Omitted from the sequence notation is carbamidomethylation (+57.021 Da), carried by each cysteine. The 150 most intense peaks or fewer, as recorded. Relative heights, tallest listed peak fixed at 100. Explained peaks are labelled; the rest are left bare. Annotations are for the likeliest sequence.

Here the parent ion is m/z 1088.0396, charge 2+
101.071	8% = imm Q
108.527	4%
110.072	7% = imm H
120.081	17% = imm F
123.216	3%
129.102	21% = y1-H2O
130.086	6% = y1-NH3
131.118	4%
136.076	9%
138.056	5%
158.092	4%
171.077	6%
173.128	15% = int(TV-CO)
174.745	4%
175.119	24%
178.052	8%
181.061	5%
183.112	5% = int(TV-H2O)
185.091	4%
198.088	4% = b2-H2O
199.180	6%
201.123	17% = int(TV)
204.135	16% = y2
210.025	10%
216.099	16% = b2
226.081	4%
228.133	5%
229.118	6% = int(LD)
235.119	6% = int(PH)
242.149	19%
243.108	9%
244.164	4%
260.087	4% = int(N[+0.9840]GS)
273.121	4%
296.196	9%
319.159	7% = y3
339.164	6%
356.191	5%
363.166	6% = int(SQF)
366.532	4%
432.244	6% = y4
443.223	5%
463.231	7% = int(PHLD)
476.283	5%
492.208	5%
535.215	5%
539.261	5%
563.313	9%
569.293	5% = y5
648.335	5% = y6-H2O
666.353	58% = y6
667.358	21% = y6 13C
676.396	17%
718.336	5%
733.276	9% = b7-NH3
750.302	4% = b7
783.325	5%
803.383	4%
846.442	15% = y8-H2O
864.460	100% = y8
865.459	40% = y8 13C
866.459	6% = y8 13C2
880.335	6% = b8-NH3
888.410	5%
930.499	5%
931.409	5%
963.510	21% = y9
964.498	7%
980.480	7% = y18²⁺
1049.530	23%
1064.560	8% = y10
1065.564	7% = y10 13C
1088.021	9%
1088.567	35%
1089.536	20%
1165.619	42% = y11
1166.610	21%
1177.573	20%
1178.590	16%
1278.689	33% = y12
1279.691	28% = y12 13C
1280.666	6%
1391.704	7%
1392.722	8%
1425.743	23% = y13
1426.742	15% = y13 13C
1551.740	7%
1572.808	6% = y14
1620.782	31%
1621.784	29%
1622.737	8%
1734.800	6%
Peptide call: NTN[+0.9840]GSQFFITTVPTPHLDGK
Probability correct: 90%
Alternative assignments: NTNGSQ[+0.9840]FFITTVPTPHLDGK (5%)
Formula: C97H147N25O32; Protein: Peptidyl-prolyl cis-trans isomerase D (PPID, Q08752); Organism: Homo sapiens; Measured neutral mass: 2174.065 Da

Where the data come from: The sample was obtained from Homo sapiens. Sample conditions: strain: primary erythroid progenitor (CFU-E) cells; material: whole cell lysate; clinical group: healthy donor; treatment: unstimulated, growth factor deprived; method: label-free LC-MS/MS, Q Exactive. Proteins were proteolysed with trypsin. Note that fragmentation was by HCD.